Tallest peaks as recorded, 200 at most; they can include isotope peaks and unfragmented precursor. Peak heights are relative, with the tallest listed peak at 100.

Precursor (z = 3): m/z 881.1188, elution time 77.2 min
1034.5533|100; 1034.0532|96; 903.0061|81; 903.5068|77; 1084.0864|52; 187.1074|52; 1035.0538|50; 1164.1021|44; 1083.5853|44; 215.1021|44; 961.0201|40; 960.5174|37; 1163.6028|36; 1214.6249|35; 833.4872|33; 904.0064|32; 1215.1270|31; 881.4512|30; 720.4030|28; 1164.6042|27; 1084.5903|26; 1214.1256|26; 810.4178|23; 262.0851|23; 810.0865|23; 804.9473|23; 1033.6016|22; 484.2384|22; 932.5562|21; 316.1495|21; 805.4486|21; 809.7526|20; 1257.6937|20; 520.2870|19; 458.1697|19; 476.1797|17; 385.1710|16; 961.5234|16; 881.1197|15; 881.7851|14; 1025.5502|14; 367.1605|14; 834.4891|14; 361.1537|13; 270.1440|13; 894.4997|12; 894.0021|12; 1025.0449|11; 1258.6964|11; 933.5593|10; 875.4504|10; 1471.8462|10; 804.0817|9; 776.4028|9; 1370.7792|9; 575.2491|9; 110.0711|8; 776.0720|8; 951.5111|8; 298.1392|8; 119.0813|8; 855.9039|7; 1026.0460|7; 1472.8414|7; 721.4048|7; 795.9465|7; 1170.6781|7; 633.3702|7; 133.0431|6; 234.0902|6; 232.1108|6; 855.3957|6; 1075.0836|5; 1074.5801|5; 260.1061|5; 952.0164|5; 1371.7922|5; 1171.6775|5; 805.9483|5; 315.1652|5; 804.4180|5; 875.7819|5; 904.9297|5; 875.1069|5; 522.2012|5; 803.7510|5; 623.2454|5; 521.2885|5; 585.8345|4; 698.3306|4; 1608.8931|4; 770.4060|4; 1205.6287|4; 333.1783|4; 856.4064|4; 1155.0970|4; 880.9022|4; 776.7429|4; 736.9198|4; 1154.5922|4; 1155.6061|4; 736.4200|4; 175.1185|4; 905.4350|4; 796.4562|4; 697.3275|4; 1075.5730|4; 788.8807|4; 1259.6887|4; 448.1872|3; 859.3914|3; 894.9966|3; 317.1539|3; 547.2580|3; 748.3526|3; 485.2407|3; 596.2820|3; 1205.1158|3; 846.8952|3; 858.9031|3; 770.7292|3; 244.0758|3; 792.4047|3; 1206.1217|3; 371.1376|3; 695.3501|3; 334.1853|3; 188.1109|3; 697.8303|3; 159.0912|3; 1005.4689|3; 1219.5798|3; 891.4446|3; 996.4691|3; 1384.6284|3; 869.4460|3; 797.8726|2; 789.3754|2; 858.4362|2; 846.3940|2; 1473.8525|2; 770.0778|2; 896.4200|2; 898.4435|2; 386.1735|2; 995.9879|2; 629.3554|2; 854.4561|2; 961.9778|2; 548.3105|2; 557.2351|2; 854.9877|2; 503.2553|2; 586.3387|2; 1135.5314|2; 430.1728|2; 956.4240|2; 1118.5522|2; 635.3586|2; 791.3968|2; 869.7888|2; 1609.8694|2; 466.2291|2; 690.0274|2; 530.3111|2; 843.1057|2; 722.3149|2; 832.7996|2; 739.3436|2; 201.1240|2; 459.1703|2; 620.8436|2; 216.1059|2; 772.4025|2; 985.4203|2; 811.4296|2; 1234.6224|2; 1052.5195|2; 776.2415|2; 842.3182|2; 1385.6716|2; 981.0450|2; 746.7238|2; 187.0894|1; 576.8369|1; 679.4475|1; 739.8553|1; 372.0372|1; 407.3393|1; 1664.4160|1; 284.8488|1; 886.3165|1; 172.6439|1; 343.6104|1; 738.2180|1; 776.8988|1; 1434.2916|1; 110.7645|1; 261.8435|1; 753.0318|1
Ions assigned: imm(H) (110.07); imm(C(cam)) (133.04); y1 (175.12); a2 (187.11); a2 isotope (188.11); int VT (201.12); b2 (215.10); b2 isotope (216.11); int C[+57.0215]V-CO (232.11); int TC[+57.0215]-CO (234.09); int TC[+57.0215]-H2O (244.08); int C[+57.0215]V (260.11); int TC[+57.0215] (262.09); b3-H2O (298.14); b3 (316.15); b3 isotope (317.15); int PVH (334.19); int VTC[+57.0215] (361.15); a4 (448.19); b4-H2O (458.17); b4-H2O isotope (459.17); b4 (476.18); y4-NH3 (503.26); y4 (520.29); y4 isotope (521.29); int C[+57.0215]VFD (522.20); a5 (547.26); b5-H2O (557.24); b5 (575.25); y10++ (585.83); y10++ isotope (586.34); y11++ (629.36); y5 (633.37); y6 (720.40); y6 isotope (721.40); b6 (722.31); y13++ (736.42); y13++ isotope (736.92); y20+++ (776.07); y20+++ isotope (776.40); y20+++ 2nd isotope (776.74); y14-H2O++ (795.95); y14++ (804.95); y14++ isotope (805.45); y14++ 2nd isotope (805.95); y21+++ (809.75); y21+++ isotope (810.09); y21+++ 2nd isotope (810.42); y7 (833.49); y7 isotope (834.49); b15-H2O++ (846.39); b15-H2O++ isotope (846.90); b15++ (855.40); b15++ isotope (855.90); b15++ 2nd isotope (856.41); parent-H2O+++ (875.11); parent-NH3+++ (875.45); parent-NH3+++ isotope (875.78); parent+++ (881.12); parent+++ isotope (881.45); parent+++ 2nd isotope (881.79); y16-H2O++ (894.00); y16-H2O++ isotope (894.50); y16-H2O++ 2nd isotope (895.00); y16++ (903.01); y16++ isotope (903.51); y16++ 2nd isotope (904.01); b16++ (904.93); b16++ isotope (905.44); y8 (932.56); y8 isotope (933.56); y17-H2O++ (951.51); y17-H2O++ isotope (952.02); y17++ (960.52); y17++ isotope (961.02); y17++ 2nd isotope (961.52); b18-H2O++ (995.99); y18-H2O++ (1025.04); y18-H2O++ isotope (1025.55); y18-H2O++ 2nd isotope (1026.05); y9 (1033.60); y18++ (1034.05); y18++ isotope (1034.55); y18++ 2nd isotope (1035.05); b19-H2O++ (1052.52); y19-H2O++ (1074.58); y19-H2O++ isotope (1075.08); y19++ (1083.59); y19++ isotope (1084.09); y19++ 2nd isotope (1084.59); y20-H2O++ (1154.59); y20-H2O++ isotope (1155.10); y20-H2O++ 2nd isotope (1155.61); y20++ (1163.60); y20++ isotope (1164.10); y20++ 2nd isotope (1164.60); y21-H2O++ (1205.12); y21++ (1214.13); y21++ isotope (1214.62); y21++ 2nd isotope (1215.13); y11 (1257.69); y11 isotope (1258.70); y11 2nd isotope (1259.69); y12 (1370.78); y12 isotope (1371.79); y14 (1608.89)
Best candidate: DVTC[+57.0215]VFDPVHTISHTVISLPTFR
ID confidence: 0.99
Other candidates: none in contention
Modifications: carbamidomethylation on C4
Calculated mass: 2640.3370 Da
Cleavages seen: 18 of 22
Source protein: Fibulin-1 (FBLN1, P23142)
Protein's organism: Homo sapiens
Residues whose order the peaks leave open: D1-V2, P8-V9, P20-F22

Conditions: In terms of species, the sample is from Homo sapiens. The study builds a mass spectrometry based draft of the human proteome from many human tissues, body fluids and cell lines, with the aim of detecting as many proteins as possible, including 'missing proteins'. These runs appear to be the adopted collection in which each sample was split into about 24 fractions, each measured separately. The experiment used HCD for fragmentation.